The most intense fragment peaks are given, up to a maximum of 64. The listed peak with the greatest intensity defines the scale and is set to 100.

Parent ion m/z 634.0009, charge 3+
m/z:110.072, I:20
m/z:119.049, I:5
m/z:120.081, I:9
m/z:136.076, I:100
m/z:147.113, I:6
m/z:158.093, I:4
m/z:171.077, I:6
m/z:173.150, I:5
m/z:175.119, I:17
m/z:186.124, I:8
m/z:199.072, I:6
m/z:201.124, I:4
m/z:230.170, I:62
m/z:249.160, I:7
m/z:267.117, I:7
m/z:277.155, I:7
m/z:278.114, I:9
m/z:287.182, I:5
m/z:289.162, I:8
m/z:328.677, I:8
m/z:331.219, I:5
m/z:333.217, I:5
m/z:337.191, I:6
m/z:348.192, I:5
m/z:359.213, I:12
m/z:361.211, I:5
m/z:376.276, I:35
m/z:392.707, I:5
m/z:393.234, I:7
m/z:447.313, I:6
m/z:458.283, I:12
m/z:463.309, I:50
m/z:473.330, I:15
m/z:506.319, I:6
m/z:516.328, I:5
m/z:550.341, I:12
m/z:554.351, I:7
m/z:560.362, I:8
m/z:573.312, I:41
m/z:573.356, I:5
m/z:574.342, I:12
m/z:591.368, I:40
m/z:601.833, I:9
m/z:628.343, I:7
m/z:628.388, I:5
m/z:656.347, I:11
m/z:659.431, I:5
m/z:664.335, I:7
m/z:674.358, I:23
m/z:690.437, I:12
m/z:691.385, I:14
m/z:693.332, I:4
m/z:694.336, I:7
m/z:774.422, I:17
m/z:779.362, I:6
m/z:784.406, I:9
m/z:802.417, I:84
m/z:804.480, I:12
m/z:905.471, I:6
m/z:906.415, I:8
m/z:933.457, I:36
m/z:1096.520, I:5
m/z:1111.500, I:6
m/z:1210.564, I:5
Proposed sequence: [+229.1629]-EVDTQMYNVQSK[+229.1629]
Confidence: high
Other candidates: none
Formula: C76[13C]8H136N18[15N]2O27S | Monoisotopic mass: 1898.9814 Da | Error: -0.3 ppm | Matched intensity: 67% | Bond coverage: 11 of 11 | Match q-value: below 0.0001 | Source protein: Tubulin beta chain (betaTub97EF, Q9VAX7) | Location: 325-336 | Protein's organism: Drosophila melanogaster | Residues whose order the peaks leave open: none
Peak identities:
| m/z | ion |
|---|---|
| 376.276 | y1 |
| 463.309 | y2 |
| 591.368 | y3 |
| 690.437 | y4 |
| 804.480 | y5 |
| 359.213 | b1 |
| 458.283 | b2 |
| 573.312 | b3 |
| 674.358 | b4 |
| 802.417 | b5 |
| 933.457 | b6 |
| 1096.520 | b7 |
| 1210.564 | b8 |
| 573.356 | y3-H2O |
| 574.342 | y3-NH3 |
| 287.182 | y3-H2O++ |
| 656.347 | b4-H2O |
| 784.406 | b5-H2O |
| 331.219 | a1 |
| 774.422 | a5 |
| 278.114 | YN internal |
| 136.076 | immonium Y |
| 230.170 | whole tag |

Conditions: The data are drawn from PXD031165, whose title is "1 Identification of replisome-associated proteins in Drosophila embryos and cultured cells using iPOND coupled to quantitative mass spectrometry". Sample organism: Drosophila melanogaster. Recorded for this sample: extract: iPOND streptavidin pull-down of EdU-labelled nascent chromatin; multiplexed conditions: EdU pulse and thymidine chase replicates. The proteins underwent trypsin digestion. The fragments were produced by HCD.